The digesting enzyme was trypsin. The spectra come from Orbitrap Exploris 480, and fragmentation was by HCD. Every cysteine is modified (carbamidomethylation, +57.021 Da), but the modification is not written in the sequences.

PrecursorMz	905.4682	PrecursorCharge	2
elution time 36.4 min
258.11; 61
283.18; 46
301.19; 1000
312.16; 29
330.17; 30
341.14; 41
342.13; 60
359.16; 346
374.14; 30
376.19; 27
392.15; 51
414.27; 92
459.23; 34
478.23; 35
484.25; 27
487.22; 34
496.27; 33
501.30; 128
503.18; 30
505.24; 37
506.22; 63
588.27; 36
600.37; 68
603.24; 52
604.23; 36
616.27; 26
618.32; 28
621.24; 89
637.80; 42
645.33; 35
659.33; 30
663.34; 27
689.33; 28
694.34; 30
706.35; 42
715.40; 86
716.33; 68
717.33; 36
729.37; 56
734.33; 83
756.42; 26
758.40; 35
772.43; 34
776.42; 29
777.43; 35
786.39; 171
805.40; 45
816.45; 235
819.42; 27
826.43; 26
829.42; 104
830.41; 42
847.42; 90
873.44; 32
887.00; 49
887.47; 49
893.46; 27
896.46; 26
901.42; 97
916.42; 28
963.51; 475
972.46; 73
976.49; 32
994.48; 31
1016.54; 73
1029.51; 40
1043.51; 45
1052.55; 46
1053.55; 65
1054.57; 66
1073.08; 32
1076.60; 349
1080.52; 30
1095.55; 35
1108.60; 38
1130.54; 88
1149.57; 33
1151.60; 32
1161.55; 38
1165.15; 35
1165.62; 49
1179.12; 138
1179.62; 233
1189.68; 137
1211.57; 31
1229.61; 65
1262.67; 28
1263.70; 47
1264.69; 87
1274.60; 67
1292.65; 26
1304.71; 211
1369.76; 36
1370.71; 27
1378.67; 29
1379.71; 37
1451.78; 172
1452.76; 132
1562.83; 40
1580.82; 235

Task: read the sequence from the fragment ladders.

A neutral mass of 1808.922 Da follows from the precursor at m/z 905.4682 with charge 2+.

y-ion ladder, read starting at the C-terminus, from H2O plus a proton (19.018):
y(n) 301.19: +282.17 = residues left unassigned
y(n) 414.27: +113.08 = L/I
y(n) 501.30: +87.03 = S
y(n) 600.37: +99.07 = V
y(n) 715.40: +115.03 = D
y(n) 816.45: +101.05 = T
y(n) 963.51: +147.06 = F
y(n) 1076.60: +113.09 = L/I
y(n) 1189.68: +113.08 = L/I
y(n) 1304.71: +115.03 = D
y(n) 1451.78: +147.07 = F
y(n) 1580.82: +129.04 = E
From the end of the y ladder to the whole peptide (MH+): 229.11 = a gap that may be Q + T (this step gives no order)

b series, reading in from the N-terminus, initial value a proton (1.007):
b(n) 359.16: +358.15 = residues left unassigned
b(n) 506.22: +147.06 = F
b(n) 621.24: +115.02 = D
b(n) 734.33: +113.09 = L/I
b(n) 847.42: +113.09 = L/I
b(n) 994.48: +147.06 = F

From these steps alone: [gap 229.11]EFDLLFTDVSL[gap 282.17]. Read L as L or I.

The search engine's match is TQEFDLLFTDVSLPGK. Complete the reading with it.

Gap 229.11 -> TQ (229.106)
Gap 282.17 -> PGK (282.169)
Its calculated mass is 1808.920 Da, and the precursor gives 1808.922.

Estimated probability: 99%
Assigned peaks: internal QE 258.11, y3-18 283.18, y3 301.19, b3-18 341.14, b3-17 342.13, b3 359.16, internal EFD-18 374.14, internal FDL 376.19, internal EFD 392.15, y4 414.27, a4 478.23, y5 501.30, b4 506.22, y6 600.37, b5-18 603.24, b5-17 604.23, b5 621.24, y7 715.40, b6-18 716.33, b6 734.33, y8 816.45, a7 819.42, b7 847.42, precursor-18(2+) 896.46, y9 963.51, b8-18 976.49, b8 994.48, y10 1076.60, y11 1189.68, y12 1304.71, b12-18 1378.67, y13 1451.78, y14 1580.82